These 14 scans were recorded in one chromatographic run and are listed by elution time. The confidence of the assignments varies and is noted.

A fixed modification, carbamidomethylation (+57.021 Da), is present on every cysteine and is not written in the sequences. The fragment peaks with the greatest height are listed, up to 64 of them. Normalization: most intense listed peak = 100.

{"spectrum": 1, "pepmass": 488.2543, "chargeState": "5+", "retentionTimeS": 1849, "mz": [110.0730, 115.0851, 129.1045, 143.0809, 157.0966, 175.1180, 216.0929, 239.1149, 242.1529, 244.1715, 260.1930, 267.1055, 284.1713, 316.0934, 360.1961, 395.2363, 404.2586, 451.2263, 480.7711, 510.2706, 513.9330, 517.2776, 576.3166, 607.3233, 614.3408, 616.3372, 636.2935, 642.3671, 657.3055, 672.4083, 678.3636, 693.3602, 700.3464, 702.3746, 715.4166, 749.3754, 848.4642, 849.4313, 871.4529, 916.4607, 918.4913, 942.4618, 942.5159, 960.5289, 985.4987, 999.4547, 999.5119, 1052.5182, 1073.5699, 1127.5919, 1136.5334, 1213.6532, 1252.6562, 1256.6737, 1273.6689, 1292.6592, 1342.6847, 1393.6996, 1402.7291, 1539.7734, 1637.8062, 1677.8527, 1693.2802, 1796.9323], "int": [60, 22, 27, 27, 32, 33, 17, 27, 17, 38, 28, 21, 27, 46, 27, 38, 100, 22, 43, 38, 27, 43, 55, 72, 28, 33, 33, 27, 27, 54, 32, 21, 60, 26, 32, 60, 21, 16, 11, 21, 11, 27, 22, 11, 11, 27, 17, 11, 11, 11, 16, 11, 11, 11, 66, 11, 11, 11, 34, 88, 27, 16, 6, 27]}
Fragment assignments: 175.1180 = y1 +R, 404.2586 = y3 +KT, 576.3166 = y5 +GD, 960.5289 = y8 +LRD, 480.7711 = y8 2+, 1273.6689 = y11 +ALE, 1402.7291 = y12 +E, 1539.7734 = y13 +H, 513.9330 = y13 3+, 1796.9323 = y16 +TGV, 700.3464 = y20 3+, 143.0809 = b2 +AA, 242.1529 = b3 +V, 942.5159 = y8-H2O, 1256.6737 = y11-NH3, 693.3602 = y12-NH3 2+, 1677.8527 = y15-H2O, 115.0851 = a2, 451.2263 = internal HEAL, 110.0730 = H immonium
Best candidate: AAVPSGASTGVHEALELRDGDKTR [90%]
PTMs: none | Precursor mass error: -0.2 ppm | Explained intensity: 40%

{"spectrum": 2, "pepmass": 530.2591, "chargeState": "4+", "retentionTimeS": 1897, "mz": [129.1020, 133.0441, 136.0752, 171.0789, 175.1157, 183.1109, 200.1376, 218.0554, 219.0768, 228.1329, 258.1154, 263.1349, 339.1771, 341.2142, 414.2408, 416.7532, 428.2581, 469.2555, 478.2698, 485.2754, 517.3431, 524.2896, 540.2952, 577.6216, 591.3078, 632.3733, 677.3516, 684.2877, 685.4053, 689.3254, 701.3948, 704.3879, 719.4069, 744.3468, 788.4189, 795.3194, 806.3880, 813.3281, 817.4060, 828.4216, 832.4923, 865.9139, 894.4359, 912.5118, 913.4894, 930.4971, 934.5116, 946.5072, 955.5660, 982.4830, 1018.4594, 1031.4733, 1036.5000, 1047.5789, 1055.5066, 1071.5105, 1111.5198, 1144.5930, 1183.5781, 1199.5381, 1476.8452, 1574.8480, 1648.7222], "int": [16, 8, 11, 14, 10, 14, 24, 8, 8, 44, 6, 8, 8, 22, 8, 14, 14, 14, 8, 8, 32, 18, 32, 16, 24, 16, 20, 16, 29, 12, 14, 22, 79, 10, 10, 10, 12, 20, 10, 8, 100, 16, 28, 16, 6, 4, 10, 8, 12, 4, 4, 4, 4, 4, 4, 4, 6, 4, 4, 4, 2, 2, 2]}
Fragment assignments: 175.1157 = y1 +R, 469.2555 = y3 +FF, 540.2952 = y4 +A, 677.3516 = y5 +H, 339.1771 = y5 2+, 806.3880 = y6 +E, 1047.5789 = y8 +IK, 524.2896 = y8 2+, 817.4060 = y13 2+, 577.6216 = y14 3+ +P, 894.4359 = y15 2+ +G, 1144.5930 = y9-H2O, 133.0441 = C(cam) immonium
Best candidate: LGCGPEGERDIKEHAFFR [99%]
PTMs: only the fixed ones | Precursor mass error: -1.9 ppm | Explained intensity: 20%

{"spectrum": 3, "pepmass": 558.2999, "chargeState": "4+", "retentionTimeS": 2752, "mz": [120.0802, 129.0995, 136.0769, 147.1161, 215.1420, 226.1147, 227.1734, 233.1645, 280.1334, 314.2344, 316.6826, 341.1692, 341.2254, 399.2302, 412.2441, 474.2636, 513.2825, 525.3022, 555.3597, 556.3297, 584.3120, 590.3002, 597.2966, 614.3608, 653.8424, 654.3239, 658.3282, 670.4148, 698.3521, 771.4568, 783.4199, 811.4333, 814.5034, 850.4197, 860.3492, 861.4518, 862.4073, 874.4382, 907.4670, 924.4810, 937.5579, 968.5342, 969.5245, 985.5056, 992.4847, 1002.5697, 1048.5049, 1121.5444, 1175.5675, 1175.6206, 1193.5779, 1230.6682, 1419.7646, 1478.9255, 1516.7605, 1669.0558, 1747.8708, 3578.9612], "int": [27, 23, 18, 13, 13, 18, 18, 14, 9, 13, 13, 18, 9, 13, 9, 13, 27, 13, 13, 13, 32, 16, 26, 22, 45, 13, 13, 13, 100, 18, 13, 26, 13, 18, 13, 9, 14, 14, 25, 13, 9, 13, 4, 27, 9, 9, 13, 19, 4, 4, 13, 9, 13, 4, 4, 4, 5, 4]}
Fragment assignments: 850.4197 = y7, 907.4670 = y8 +G, 1193.5779 = y11 +ANT, 597.2966 = y11 2+, 653.8424 = y12 2+ +I, 1419.7646 = y13 +L, 399.2302 = b3 +RIE, 513.2825 = b4 +N, 584.3120 = b5 +A, 698.3521 = b6 +N, 811.4333 = b7 +I, 1175.5675 = y11-H2O, 341.1692 = b6-NH3 2+
Best candidate: RIENANILIANTGMDTDKIK [90%]
PTMs: none | Precursor mass error: -3.7 ppm | Explained intensity: 39%

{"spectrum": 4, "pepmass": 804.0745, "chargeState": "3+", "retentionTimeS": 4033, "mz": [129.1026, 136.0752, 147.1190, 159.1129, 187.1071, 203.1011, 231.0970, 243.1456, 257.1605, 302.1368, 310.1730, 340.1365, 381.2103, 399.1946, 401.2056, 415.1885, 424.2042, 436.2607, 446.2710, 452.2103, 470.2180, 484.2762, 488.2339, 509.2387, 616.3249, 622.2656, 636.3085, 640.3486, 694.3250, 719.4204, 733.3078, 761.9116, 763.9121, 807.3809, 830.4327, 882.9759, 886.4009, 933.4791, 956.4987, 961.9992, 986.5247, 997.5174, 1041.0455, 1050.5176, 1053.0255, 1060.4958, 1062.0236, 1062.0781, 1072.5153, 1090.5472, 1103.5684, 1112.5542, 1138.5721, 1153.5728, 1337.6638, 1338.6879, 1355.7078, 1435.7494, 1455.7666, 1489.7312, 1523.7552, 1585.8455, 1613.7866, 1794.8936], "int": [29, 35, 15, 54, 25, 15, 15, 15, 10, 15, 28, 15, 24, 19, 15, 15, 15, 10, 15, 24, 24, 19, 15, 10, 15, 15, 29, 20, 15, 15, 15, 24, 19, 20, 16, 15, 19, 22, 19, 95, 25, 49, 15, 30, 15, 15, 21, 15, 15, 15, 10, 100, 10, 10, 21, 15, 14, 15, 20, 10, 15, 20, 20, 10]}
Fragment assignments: 310.1730 = y2 +YK, 381.2103 = y3 +A, 1435.7494 = y12, 761.9116 = y13 2+ +S, 882.9759 = y15 2+ +EL, 933.4791 = y16 2+ +T, 961.9992 = y17 2+ +G, 997.5174 = y18 2+ +A, 1062.0236 = y19 2+ +E, 1112.5542 = y20 2+ +T, 187.1071 = b2 +SV, 488.2339 = b5 +TEA, 129.1026 = y1-H2O, 1053.0255 = y19-H2O 2+, 1103.5684 = y20-H2O 2+, 1153.5728 = y21-NH3 2+, 399.1946 = b4-H2O, 470.2180 = b5-H2O, 159.1129 = a2, 203.1011 = internal TE-CO, 231.0970 = internal TE, 136.0752 = Y immonium
Best candidate: SVTEAGTELSNEERNLLSVAYK [90%]
PTMs: none | Precursor mass error: -0.3 ppm | Explained intensity: 49%

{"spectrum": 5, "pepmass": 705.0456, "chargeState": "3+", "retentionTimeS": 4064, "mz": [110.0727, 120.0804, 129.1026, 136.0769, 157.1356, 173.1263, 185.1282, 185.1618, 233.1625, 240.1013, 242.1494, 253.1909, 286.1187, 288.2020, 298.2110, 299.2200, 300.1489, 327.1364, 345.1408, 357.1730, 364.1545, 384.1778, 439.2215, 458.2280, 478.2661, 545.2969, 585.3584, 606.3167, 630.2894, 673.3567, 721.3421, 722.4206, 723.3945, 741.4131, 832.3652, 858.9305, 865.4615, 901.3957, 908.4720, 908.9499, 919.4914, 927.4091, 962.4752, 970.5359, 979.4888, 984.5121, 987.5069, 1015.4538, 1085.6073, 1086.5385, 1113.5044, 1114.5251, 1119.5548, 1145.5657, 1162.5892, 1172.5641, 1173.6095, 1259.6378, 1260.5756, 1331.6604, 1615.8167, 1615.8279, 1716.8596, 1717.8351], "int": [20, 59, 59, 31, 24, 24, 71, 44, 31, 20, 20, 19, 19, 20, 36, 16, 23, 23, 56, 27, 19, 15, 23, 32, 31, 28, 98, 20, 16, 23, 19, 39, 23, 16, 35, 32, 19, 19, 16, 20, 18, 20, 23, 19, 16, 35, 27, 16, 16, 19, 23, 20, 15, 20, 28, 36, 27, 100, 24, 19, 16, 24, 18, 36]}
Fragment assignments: 585.3584 = y5, 722.4206 = y6 +H, 984.5121 = y8 +FD, 1259.6378 = y11 +SST, 1615.8167 = y15, 1716.8596 = y16 +T, 858.9305 = y16 2+, 908.4720 = y17 2+ +V, 185.1282 = b2 +LA, 298.2110 = b3 +L, 741.4131 = b8, 129.1026 = y1-H2O, 723.3945 = b8-H2O, 157.1356 = a2, 345.1408 = internal TGGE, 110.0727 = H immonium, 120.0804 = F immonium
Best candidate: LALVTGGEISSTFDHPELVK [90%]
PTMs: none | Precursor mass error: +2.2 ppm | Explained intensity: 40%

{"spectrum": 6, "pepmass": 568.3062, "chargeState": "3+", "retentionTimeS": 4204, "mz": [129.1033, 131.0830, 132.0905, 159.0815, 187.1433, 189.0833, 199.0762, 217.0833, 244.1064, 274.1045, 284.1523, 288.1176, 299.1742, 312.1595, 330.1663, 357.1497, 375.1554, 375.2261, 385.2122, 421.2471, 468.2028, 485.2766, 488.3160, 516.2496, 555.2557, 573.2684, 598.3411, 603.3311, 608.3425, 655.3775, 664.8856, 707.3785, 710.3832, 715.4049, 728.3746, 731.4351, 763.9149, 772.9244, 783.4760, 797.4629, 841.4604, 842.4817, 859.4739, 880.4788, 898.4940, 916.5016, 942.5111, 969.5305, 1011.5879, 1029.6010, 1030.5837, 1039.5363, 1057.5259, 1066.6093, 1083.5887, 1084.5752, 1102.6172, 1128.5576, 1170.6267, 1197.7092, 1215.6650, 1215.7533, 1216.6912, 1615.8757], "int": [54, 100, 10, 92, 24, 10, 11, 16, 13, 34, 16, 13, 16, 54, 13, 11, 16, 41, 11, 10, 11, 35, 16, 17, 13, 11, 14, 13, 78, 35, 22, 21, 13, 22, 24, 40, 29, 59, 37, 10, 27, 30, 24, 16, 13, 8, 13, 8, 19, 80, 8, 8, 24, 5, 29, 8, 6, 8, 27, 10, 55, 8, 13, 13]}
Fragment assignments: 375.2261 = y3 +KDL, 488.3160 = y4 +L, 603.3311 = y5 +D, 731.4351 = y6 +K, 1029.6010 = y9 +GIQ, 1215.6650 = y10 +W, 608.3425 = y10 2+, 664.8856 = y11 2+ +L, 715.4049 = y12 2+ +T, 772.9244 = y13 2+ +D, 1615.8757 = y14 +A, 274.1045 = b3 +SAD, 375.1554 = b4 +T, 421.2471 = y7-H2O 2+, 1011.5879 = y9-H2O, 763.9149 = y13-H2O 2+, 131.0830 = a2, 217.0833 = internal DT, 288.1176 = internal ADT, 299.1742 = internal GIQ, 312.1595 = internal DTL-H2O, 330.1663 = internal DTL, 485.2766 = internal IQKD, 516.2496 = internal DTLW
Best candidate: SADTLWGIQKDLKDL [99%]
PTMs: none | Precursor mass error: +1.8 ppm | Explained intensity: 52%

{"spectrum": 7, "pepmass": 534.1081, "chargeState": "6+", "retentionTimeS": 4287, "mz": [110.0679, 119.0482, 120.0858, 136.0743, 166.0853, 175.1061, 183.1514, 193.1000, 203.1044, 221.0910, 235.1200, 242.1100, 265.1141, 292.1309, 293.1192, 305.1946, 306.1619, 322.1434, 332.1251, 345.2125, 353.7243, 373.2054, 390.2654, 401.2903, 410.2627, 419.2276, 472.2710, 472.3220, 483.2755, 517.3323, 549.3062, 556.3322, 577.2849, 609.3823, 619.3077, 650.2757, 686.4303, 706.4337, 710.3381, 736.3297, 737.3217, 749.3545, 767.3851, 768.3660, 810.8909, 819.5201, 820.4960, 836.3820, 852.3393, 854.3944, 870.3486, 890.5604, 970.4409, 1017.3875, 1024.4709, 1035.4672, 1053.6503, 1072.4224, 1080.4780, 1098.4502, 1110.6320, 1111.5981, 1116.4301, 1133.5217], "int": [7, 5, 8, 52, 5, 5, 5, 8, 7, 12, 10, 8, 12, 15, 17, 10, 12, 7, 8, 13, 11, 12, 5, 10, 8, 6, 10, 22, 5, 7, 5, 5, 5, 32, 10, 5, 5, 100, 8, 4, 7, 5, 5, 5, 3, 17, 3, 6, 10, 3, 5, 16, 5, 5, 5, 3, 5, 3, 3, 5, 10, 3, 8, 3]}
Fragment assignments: 401.2903 = y3 +ILR, 472.3220 = y4 +A, 609.3823 = y5 +H, 305.1946 = y5 2+, 706.4337 = y6 +P, 353.7243 = y6 2+, 819.5201 = y7 +L, 410.2627 = y7 2+, 890.5604 = y8 +A, 1110.6320 = y10 +GY, 203.1044 = b2 +TT, 373.2054 = b4 +GI, 472.2710 = b5 +V, 619.3077 = b6 +M[+15.9949], 345.2125 = y6-NH3 2+, 242.1100 = b3-H2O, 175.1061 = a2, 221.0910 = internal GY, 235.1200 = internal PH, 292.1309 = internal GYA, 136.0743 = Y immonium
Best candidate: TTGIVM[+15.9949]DSGDGVTHTVPIYEGYALPHAILR [90%]
PTMs: oxidation on M6 | Precursor mass error: +0.9 ppm | Explained intensity: 60%

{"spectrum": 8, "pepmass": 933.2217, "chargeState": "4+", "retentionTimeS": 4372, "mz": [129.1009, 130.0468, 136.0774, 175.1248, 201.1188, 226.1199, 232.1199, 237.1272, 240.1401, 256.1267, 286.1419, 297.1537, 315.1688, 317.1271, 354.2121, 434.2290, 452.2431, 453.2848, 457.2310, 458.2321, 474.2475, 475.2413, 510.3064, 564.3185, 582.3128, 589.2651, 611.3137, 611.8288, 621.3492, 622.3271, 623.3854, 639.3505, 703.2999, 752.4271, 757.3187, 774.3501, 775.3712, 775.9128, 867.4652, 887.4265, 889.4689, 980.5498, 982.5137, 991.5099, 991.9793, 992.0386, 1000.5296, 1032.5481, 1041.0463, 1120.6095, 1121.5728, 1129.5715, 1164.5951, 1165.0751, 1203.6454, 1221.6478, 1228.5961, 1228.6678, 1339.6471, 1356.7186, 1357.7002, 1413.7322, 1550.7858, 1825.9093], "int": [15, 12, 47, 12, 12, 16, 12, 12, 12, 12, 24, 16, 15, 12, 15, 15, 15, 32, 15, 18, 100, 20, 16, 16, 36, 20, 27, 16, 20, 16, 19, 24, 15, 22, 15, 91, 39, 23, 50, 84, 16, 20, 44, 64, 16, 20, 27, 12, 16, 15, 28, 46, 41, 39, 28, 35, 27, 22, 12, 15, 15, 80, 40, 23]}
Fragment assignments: 474.2475 = y4, 589.2651 = y5 +D, 703.2999 = y6 +N, 774.3501 = y7 +A, 887.4265 = y8 +I, 1000.5296 = y9 +I, 1129.5715 = y10 +E, 1356.7186 = y12 +KV, 1413.7322 = y13 +G, 1550.7858 = y14 +H, 775.9128 = y14 2+, 1825.9093 = y16 +FQ, 991.5099 = y18 2+ +GV, 1041.0463 = y19 2+ +V, 1164.5951 = y21 2+ +SC, 315.1688 = b3 +[+42.0106]-SKG, 639.3505 = b7, 752.4271 = b8 +I, 867.4652 = b9 +D, 434.2290 = b9 2+, 980.5498 = b10 +L, 757.3187 = y7-NH3, 982.5137 = y9-H2O, 1032.5481 = y19-NH3 2+, 297.1537 = b3-H2O, 564.3185 = b6-H2O, 622.3271 = b7-NH3, 1120.6095 = b12-H2O, 1121.5728 = b12-NH3, 1221.6478 = b13-H2O, 611.8288 = b13-NH3 2+, 226.1199 = internal GPA, 286.1419 = internal GID, 317.1271 = internal CVG, 354.2121 = internal KGPA, 136.0774 = Y immonium
Best candidate: [+42.0106]-SKGPAVGIDLGTTYSCVGVFQHGKVEIIANDQGNR [99%]
PTMs: acetylation on the N-terminus | Precursor mass error: -0.1 ppm | Explained intensity: 68%

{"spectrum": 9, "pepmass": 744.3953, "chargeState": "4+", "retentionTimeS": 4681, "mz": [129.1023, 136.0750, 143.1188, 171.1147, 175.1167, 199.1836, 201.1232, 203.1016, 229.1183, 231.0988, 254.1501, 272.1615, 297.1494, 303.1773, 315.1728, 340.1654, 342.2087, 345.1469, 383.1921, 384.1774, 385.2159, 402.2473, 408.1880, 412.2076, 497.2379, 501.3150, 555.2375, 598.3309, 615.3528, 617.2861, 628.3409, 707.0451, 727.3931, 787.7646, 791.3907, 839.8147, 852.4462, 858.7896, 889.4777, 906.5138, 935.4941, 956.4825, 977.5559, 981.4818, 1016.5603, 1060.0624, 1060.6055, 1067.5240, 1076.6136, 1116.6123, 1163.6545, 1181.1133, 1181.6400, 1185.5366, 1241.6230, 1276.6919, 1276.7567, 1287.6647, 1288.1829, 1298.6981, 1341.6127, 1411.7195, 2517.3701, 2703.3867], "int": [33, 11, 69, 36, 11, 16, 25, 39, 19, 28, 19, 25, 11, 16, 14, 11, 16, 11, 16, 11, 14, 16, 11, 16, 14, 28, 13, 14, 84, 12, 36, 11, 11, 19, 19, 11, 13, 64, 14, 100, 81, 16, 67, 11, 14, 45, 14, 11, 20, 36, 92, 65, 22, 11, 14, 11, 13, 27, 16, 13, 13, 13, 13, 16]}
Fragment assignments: 175.1167 = y1 +R, 303.1773 = y3 +GA, 402.2473 = y4 +V, 501.3150 = y5 +V, 615.3528 = y6 +N, 906.5138 = y8 +YK, 977.5559 = y9 +A, 1076.6136 = y10 +V, 1163.6545 = y11 +S, 1276.7567 = y12 +L, 1016.5603 = y18 2+, 1060.0624 = y19 2+ +S, 707.0451 = y19 3+, 1116.6123 = y20 2+ +L, 1181.1133 = y21 2+ +E, 787.7646 = y21 3+, 2517.3701 = y23 +GV, 1287.6647 = y24 2+ +G, 858.7896 = y24 3+, 2703.3867 = y25 +E, 935.4941 = y26 3+ +T, 171.1147 = b2 +AV, 272.1615 = b3 +T, 385.2159 = y4-NH3, 598.3309 = y6-NH3, 889.4777 = y8-NH3, 254.1501 = b3-H2O, 383.1921 = b4-H2O, 497.2379 = b6-H2O, 143.1188 = a2, 201.1232 = internal VT, 203.1016 = internal TE-CO, 229.1183 = internal VE, 231.0988 = internal TE, 136.0750 = Y immonium
Best candidate: AVTEGGVELSNEERNLLSVAYKNVVGAR [99%]
PTMs: none | Precursor mass error: +0.0 ppm | Explained intensity: 73%

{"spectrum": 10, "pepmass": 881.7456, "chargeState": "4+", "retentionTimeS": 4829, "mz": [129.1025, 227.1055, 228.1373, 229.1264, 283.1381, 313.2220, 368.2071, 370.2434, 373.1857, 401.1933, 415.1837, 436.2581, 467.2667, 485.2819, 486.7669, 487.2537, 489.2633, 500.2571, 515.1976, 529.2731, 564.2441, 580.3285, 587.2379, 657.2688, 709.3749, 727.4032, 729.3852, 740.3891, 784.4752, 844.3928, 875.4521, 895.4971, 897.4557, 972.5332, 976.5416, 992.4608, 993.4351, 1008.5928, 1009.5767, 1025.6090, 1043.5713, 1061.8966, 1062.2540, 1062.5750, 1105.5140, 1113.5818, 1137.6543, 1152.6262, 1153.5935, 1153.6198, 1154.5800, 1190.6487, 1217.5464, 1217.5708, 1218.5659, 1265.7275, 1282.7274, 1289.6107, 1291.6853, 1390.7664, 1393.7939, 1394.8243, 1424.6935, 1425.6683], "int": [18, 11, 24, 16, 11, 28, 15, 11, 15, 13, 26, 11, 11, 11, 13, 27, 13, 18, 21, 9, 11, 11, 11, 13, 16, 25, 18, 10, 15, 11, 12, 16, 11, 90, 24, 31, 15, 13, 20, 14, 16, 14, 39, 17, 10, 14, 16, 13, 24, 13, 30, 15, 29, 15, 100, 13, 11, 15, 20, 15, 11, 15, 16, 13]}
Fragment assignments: 972.5332 = y9, 486.7669 = y9 2+, 1043.5713 = y10 +A, 1190.6487 = y11 +F, 1291.6853 = y12 +T, 1390.7664 = y13 +V, 228.1373 = b3 +IGG, 1393.7939 = b15, 129.1025 = y1-H2O, 1009.5767 = b21-NH3 2+
Best candidate: IGGIGTVPVGRVETGVLKPGM[+15.9949]VVTFAPANLTTEVK [60%]; or something else [40%]

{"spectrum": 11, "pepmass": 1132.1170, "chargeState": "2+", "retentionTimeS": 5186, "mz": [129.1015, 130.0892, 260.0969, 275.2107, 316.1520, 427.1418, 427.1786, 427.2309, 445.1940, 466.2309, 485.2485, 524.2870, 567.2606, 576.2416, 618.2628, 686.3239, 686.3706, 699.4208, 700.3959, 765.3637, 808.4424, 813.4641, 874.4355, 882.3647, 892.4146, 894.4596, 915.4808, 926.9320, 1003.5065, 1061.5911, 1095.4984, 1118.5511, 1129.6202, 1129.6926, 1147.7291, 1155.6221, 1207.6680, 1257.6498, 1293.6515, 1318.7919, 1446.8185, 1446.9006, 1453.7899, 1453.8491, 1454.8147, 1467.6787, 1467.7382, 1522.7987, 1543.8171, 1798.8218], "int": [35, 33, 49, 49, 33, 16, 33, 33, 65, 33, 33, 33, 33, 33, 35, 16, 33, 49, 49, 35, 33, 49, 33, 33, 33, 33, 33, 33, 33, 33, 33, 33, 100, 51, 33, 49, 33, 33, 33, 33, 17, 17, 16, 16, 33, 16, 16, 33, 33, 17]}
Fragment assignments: 275.2107 = y2 +KK, 1147.7291 = y9, 1446.9006 = y12 +EGL, 316.1520 = b3 +SDL, 445.1940 = b4 +E, 576.2416 = b5 +M, 130.0892 = y1-NH3, 1129.6926 = y9-H2O, 427.1786 = b4-H2O
Best candidate: SDLEMQIEGLKEELIFLKK [90%]
PTMs: none | Precursor mass error: +0.6 ppm | Explained intensity: 20%

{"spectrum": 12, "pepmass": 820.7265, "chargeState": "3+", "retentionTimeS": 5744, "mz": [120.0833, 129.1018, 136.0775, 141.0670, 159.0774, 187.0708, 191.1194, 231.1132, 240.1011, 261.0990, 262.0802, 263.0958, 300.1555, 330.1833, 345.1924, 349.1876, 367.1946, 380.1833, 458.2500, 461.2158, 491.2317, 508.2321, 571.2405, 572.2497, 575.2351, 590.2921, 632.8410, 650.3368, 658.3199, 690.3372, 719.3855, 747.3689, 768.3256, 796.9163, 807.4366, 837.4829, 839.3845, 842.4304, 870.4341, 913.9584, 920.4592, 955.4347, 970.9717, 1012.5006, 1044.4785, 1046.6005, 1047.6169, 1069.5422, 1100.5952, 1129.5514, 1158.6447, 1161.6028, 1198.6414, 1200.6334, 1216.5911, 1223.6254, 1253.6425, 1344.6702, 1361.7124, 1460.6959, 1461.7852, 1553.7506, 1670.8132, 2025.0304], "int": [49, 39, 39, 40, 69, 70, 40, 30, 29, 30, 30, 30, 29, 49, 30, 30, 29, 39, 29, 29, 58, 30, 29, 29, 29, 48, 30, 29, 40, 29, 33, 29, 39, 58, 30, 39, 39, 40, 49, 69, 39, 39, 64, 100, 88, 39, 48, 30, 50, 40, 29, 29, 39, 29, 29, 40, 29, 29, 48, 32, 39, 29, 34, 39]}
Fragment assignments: 349.1876 = y3 +SSR, 632.8410 = y11 2+, 690.3372 = y12 2+ +D, 747.3689 = y13 2+ +N, 796.9163 = y14 2+ +V, 870.4341 = y15 2+ +F, 913.9584 = y16 2+ +S, 970.9717 = y17 2+ +N, 1044.4785 = y18 2+ +M[+15.9949], 1129.5514 = y20 2+ +GI, 1012.5006 = y18-CH4SO 2+, 120.0833 = F immonium
Best candidate: AMGIM[+15.9949]NSFVNDIFERIAGESSR [90%]
PTMs: oxidation on M5 | Precursor mass error: +0.1 ppm | Explained intensity: 25%

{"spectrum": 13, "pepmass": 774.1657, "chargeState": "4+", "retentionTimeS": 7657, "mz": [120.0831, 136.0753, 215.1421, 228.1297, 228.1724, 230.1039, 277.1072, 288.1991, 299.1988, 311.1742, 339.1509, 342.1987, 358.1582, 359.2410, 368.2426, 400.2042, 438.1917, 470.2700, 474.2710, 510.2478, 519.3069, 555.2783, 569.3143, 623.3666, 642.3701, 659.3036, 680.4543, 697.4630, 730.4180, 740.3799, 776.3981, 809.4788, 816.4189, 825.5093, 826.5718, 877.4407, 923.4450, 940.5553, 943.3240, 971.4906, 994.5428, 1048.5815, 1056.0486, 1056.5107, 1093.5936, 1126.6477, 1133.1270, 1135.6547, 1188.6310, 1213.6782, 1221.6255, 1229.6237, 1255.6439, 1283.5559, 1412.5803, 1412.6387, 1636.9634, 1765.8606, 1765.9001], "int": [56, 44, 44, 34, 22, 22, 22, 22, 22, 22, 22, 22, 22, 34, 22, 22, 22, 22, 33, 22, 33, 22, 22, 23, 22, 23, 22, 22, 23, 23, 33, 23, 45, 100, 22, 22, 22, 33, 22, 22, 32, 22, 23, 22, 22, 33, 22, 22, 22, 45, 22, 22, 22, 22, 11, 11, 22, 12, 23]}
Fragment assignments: 359.2410 = y3 +IAR, 697.4630 = y6 +PLK, 825.5093 = y7 +Q, 940.5553 = y8 +D, 1126.6477 = y10 +SV, 1213.6782 = y11 +S, 1056.0486 = y19 2+, 228.1297 = b2 +NL
Best candidate: NLSDLIDLVPGLCEDLLSSVDQPLKIAR [60%]; or something else [40%]

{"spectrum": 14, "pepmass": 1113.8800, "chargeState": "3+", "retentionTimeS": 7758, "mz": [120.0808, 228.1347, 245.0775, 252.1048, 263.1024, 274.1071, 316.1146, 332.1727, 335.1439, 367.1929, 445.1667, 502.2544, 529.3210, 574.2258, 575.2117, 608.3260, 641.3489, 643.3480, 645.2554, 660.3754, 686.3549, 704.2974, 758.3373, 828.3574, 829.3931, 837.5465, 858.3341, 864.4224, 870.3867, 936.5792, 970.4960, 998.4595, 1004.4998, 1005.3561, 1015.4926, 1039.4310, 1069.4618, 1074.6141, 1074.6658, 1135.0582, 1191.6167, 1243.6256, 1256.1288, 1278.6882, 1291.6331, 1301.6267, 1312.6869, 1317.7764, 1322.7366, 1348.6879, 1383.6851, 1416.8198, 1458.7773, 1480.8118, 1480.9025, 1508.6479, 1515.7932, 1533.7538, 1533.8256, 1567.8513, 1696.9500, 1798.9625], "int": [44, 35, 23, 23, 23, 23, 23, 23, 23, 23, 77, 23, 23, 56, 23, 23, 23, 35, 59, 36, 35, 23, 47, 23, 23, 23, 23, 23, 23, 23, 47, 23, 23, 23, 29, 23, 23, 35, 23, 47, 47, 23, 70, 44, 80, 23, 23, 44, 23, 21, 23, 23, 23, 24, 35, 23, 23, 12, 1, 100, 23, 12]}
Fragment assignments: 660.3754 = y5, 1074.6141 = y9, 1317.7764 = y11 +KD, 1480.8118 = y12 +Y, 1567.8513 = y13 +S, 970.4960 = y16 2+ +NEE, 1135.0582 = y19 2+ +DTL, 1191.6167 = y20 2+ +L, 1256.1288 = y21 2+ +E, 1291.6331 = y22 2+ +A, 445.1667 = b4, 574.2258 = b5 +E, 645.2554 = b6 +A, 758.3373 = b7 +I, 643.3480 = y5-NH3, 228.1347 = internal LN, 245.0775 = internal DE, 263.1024 = internal FD, 316.1146 = internal DEA, 120.0808 = F immonium
Best candidate: [-17.0265]-QAFDEAIAELDTLNEESYKDSTLIMQLLR [90%]
PTMs: cyclisation to pyroglutamate on the N-terminus | Precursor mass error: -1.4 ppm | Explained intensity: 49%

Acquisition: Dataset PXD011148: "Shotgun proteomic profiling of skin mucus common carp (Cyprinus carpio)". Species sampled: Cyprinus carpio. The study examines how common carp skin mucus proteins change after exposure to the ciliate parasite Ichthyophthirius multifiliis. Fish were exposed by cohabitation with naturally infected gourami, and their skin mucus was sampled at 1 and 9 days post-exposure, alongside non-exposed controls (3 fish per group). Conditions of this sample: material: skin mucus; treatment: non-exposed control; group: non-exposed control. Protein cleavage by trypsin. Instrument for these spectra: TripleTOF 5600.